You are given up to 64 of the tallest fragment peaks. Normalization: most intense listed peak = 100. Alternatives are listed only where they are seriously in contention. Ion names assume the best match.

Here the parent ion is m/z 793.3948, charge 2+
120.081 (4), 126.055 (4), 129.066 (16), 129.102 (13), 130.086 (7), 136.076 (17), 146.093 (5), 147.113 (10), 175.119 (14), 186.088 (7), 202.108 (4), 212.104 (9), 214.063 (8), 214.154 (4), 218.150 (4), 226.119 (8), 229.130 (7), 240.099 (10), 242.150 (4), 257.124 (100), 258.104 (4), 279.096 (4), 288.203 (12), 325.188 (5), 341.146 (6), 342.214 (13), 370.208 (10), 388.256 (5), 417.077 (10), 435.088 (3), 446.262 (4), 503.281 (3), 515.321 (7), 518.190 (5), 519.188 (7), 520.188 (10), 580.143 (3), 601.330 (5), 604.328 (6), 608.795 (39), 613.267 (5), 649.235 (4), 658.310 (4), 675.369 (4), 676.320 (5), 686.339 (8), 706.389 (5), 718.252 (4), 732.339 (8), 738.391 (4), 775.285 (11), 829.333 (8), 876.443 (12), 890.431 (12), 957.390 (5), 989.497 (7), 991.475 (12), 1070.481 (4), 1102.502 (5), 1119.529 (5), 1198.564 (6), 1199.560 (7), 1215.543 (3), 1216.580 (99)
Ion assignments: y1 = 147.113; y3 = 388.256; y4 = 503.281; y5 = 604.328; y6 = 675.369; y8 = 876.443; y9 = 991.475; y10 = 1119.529; y11 = 1216.580; y11++ = 608.795; b2 = 129.066; b3 = 257.124; b4 = 370.208; y1-H2O = 129.102; y1-NH3 = 130.086; y10-NH3 = 1102.502; y11-H2O = 1198.564; y11-NH3 = 1199.560; b3-NH3 = 240.099; a3 = 229.130; a4 = 342.214; int(GQ) = 186.088; int(QI-CO) = 214.154; int(PQ) = 226.119; int(QI) = 242.150; int(PQD) = 341.146
Proposed sequence: AGQIPQDSNATDQIK
ID confidence: 99%
Runners-up: none
Mods: none; Chemical formula: C65H108N20O26; Monoisotopic mass: 1584.7744 Da; Error: +0.4 ppm

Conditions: Proteolytic enzyme: trypsin. Which instrument and fragmentation? Q Exactive HF and HCD.